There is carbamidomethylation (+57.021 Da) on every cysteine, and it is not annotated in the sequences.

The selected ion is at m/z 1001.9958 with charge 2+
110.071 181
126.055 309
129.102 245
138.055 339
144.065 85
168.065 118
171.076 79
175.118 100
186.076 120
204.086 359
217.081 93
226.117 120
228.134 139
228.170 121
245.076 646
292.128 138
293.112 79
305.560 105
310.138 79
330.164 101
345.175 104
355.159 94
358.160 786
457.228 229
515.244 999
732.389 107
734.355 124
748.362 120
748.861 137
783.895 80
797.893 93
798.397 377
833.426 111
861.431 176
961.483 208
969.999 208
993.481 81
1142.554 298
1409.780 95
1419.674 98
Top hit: DELVKFEPGQSHAGVVQY (high, 90%)
Mods: none
Monoisotopic mass: 2001.9796 Da
Precursor error: -1.3 ppm
Bond coverage: 8 of 17
Taxon: Mus musculus
Precursor neutral mass: 2001.977 Da
Specificity: one end was not made by the enzyme
Residues whose order the peaks leave open: D1-E2, K5-F6, P8-G14, Q17-Y18
Matched peaks:
imm(H): 110.071
a2+: 217.081
int(AGV): 228.134
b2+: 245.076
y2-H2O+: 292.128
y2-NH3+: 293.112
y2+: 310.138
a3+: 330.164
b3+: 358.160
b4+: 457.228
b6+: 732.389
b14++: 748.362
b14++ isotope: 748.861
b15++: 797.893
b7+: 861.431
parent-NH3++: 993.481
y11+: 1142.554

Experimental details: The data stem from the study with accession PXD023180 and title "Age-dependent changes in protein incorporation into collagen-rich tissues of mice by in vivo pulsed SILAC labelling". The material is from Mus musculus. Experimental condition: treatment: pulsed SILAC heavy lysine diet. Digestion enzyme: trypsin. Fragmentation = HCD.